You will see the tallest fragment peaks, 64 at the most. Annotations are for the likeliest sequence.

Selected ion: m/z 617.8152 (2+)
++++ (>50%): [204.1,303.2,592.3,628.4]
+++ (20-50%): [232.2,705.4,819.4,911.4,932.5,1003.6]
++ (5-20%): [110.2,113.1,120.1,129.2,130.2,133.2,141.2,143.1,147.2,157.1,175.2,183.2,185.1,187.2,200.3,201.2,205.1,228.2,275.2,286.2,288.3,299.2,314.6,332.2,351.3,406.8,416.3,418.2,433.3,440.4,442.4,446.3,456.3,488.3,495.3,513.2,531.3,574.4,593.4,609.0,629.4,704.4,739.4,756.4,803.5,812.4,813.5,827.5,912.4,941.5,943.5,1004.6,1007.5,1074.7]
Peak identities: y1-H2O at 129.2, a1 at 133.2, y1 at 147.2, y2-H2O at 200.3, y2-NH3 at 201.2, a2 at 204.1, b2 at 232.2, b3 at 303.2, y4 at 332.2, b4 at 416.3, y5 at 495.3, b5-NH3 at 513.2, y6-H2O at 574.4, y6 at 592.3, y6+i at 593.4, precursor-H2O^2 at 609.0, y7 at 705.4, y8 at 819.4, y9 at 932.5, b9-NH3 at 943.5, y10 at 1003.6, y10+i at 1004.6, y11 at 1074.7
Candidates, best first:
* C[Carbamidomethyl]AALNLPYGGAK - 0.99
Modified residues: carbamidomethylation on C1
Calculated monoisotopic mass: 1233.6176 Da
Mass error: -1.4 ppm
Matched intensity: 56%
Bonds covered: 9 of 11
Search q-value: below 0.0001
Measured neutral mass: 1233.616 Da

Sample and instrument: organism=Salmonella phage SPN3US. Sample conditions: material: cells; medium: M9CA medium with glucose. The enzyme used for digestion was trypsin. For these measurements the instrument was Orbitrap Fusion Lumos. Low-resolution MS/MS; allow 0.5 m/z on fragment masses.